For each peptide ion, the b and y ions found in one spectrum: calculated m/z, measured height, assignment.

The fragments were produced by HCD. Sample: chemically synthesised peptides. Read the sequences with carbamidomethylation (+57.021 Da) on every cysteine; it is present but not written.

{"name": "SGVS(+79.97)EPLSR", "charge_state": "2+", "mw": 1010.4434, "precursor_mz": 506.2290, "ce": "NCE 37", "mz_values": [145.061, 175.119, 236.648, 244.129, 262.151, 375.235, 472.288, 601.330, 768.329], "intensity_values": [80, 360, 70, 30, 90, 40, 1000, 110, 50], "label": ["b2", "y1", "y4^2+", "b3", "y2", "y3", "y4", "y5", "y6"]}

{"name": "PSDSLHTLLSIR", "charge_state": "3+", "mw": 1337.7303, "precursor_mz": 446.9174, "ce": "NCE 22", "mz_values": [175.119, 185.092, 300.119, 319.151, 351.729, 369.674, 375.235, 387.151, 420.259, 426.217, 476.801, 482.759, 488.319, 500.235, 520.317, 526.275, 577.830, 601.403, 621.346, 637.294, 702.451, 738.342, 839.510], "intensity_values": [40, 70, 40, 360, 30, 310, 130, 20, 90, 130, 20, 50, 350, 70, 80, 20, 290, 270, 1000, 50, 370, 20, 40], "label": ["y1", "b2", "b3", "b6^2+", "y6^2+", "b7^2+", "y3", "b4", "y7^2+", "b8^2+", "y8^2+", "b9^2+", "y4", "b5", "y9^2+", "b10^2+", "y10^2+", "y5", "y11^2+", "b6", "y6", "b7", "y7"]}

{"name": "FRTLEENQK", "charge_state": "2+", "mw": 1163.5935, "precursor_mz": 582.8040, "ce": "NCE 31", "mz_values": [147.113, 275.171, 304.177, 389.214, 445.722, 509.751, 518.309, 647.351, 776.394, 861.431, 890.437, 1018.495], "intensity_values": [1000, 140, 150, 190, 140, 120, 150, 530, 720, 190, 840, 640], "label": ["y1", "y2", "b2", "y3", "b7^2+", "b8^2+", "b4", "b5", "b6", "y7", "b7", "b8"]}

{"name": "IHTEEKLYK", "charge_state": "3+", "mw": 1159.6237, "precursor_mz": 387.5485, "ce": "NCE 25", "mz_values": [147.113, 212.134, 251.150, 276.181, 310.176, 340.703, 352.198, 369.693, 405.224, 423.260, 426.235, 455.748, 481.241, 507.766, 524.277, 551.355, 610.283, 680.398, 738.378, 809.440, 910.488], "intensity_values": [190, 30, 370, 50, 200, 180, 50, 30, 20, 210, 30, 600, 100, 60, 1000, 50, 60, 100, 40, 50, 50], "label": ["y1", "y3^2+", "b2", "y4^2+", "y2", "y5^2+", "b3", "b6^2+", "y6^2+", "y3", "b7^2+", "y7^2+", "b4", "b8^2+", "y8^2+", "y4", "b5", "y5", "b6", "y6", "y7"]}

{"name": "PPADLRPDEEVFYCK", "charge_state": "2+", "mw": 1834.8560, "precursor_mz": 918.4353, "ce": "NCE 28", "mz_values": [147.113, 307.143, 381.177, 470.207, 560.767, 610.301, 617.275, 650.362, 683.836, 716.344, 728.350, 765.367, 845.386, 862.442, 869.909, 974.429, 991.484, 1120.527, 1186.509, 1219.595, 1366.664, 1455.694, 1529.727], "intensity_values": [210, 1000, 570, 640, 110, 290, 360, 140, 290, 210, 480, 330, 370, 430, 480, 290, 170, 260, 110, 300, 370, 260, 320], "label": ["y1", "y2", "b4", "y3", "b10^2+", "b11^2+", "y4", "b6", "b12^2+", "y5", "y11^2+", "b13^2+", "y6", "b8", "y14^2+", "y7", "b9", "b10", "y9", "b11", "b12", "y11", "b13"]}